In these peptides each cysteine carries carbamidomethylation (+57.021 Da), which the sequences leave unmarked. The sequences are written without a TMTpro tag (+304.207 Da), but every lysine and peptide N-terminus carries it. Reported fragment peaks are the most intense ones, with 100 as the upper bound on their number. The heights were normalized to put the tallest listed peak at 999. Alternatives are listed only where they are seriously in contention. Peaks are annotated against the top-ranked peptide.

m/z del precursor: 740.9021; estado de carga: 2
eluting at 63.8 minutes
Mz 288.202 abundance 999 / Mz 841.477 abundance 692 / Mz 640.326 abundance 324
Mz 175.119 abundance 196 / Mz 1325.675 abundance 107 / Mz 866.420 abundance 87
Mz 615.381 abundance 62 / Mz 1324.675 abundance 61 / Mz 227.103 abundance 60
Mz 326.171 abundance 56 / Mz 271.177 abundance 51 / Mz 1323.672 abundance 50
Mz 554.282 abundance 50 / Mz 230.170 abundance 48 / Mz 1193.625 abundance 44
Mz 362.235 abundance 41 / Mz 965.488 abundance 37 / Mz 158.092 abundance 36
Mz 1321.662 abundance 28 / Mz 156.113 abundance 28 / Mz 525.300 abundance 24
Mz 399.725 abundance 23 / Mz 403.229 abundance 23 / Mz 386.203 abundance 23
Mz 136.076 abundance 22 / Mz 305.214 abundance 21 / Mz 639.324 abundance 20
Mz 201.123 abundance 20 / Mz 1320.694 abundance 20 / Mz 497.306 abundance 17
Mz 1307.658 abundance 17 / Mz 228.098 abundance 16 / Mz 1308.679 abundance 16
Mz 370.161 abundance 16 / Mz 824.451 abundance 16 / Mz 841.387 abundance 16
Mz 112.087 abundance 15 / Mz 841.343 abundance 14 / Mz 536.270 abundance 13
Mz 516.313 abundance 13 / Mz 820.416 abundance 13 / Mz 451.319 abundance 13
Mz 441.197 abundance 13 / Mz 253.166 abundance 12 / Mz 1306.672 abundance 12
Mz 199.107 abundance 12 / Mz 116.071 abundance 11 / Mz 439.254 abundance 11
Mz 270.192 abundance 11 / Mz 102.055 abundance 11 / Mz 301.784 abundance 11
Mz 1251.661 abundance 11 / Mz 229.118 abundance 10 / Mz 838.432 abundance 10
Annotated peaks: y1 (175.12), y2 (288.20), y3 (403.23), y4 (516.31), y5 (615.38), y7 (841.48), b1 (362.24), b2 (525.30), b3 (640.33), b5 (866.42), b6 (965.49), b9 (1306.67), y1-NH3 (158.09), y2-H2O (270.19), y2-NH3 (271.18), y3-NH3 (386.20), y7-NH3 (824.45), a2 (497.31), internal PE-CO (199.11), internal EV-CO (201.12), internal PE (227.10), internal EV (229.12), internal PEV (326.17), internal PEVI (439.25), internal DPEV (441.20), internal PEVID (554.28), imm E (102.06), imm R-NH3 (112.09), imm Y (136.08), tag ion (305.21)
Proposed peptides:
1. GYDPEVIDIR, almost certain
Formula: C60[13C]7H106N14[15N]2O21 | Calculated monoisotopic mass: 1479.7894 Da | Precursor error: +0.2 ppm | Intensity explained: 83% | Backbone bonds with an ion: 8 of 9 | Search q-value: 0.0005 | Precursor neutral mass: 1479.790 Da | Residues whose order the peaks leave open: P4-E5

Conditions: This one is from Arabidopsis thaliana. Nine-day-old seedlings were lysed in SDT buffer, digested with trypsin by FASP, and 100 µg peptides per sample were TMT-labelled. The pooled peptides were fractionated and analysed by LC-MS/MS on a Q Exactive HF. Conditions of this sample: material: seedlings; medium: MS solid medium. Peptides were generated by digestion with trypsin. Which instrument and fragmentation? Q Exactive HF and HCD.